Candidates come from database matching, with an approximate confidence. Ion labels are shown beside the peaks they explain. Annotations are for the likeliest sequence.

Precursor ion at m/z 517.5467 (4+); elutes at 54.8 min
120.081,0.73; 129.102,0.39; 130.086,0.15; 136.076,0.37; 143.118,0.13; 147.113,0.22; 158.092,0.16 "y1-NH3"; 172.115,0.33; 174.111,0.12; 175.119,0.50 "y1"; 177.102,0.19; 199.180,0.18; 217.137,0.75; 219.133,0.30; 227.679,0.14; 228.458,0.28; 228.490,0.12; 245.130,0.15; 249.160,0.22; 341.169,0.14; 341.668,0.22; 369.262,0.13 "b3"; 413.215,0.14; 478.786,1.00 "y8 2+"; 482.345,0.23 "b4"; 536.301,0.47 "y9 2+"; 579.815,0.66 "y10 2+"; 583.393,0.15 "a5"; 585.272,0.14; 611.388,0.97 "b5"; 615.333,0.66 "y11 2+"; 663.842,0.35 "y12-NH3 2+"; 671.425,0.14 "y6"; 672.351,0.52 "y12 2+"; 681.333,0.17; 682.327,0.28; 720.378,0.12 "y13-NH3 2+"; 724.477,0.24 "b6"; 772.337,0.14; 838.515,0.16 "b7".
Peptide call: LRVLELNASDERGIQVVR, probability 99%
Chemical formula: C88H155N29O28; Calculated mass: 2066.1596 Da; Bond coverage: 10 of 17; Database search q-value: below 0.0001; Organism: Homo sapiens; Measured neutral mass: 2066.158 Da

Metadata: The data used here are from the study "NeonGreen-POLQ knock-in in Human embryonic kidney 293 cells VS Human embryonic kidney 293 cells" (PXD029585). Taxon: Homo sapiens. Nuclear extracts (5 mg) immunoprecipitated with mNeonGreen-Trap magnetic agarose beads, on-bead trypsin/LysC digestion, C18 StageTip desalting; label-free nanoLC-MS/MS on Orbitrap Exploris 480. The enzyme used for digestion was trypsin. Precursors were fragmented using HCD; instrument: Orbitrap Exploris 480.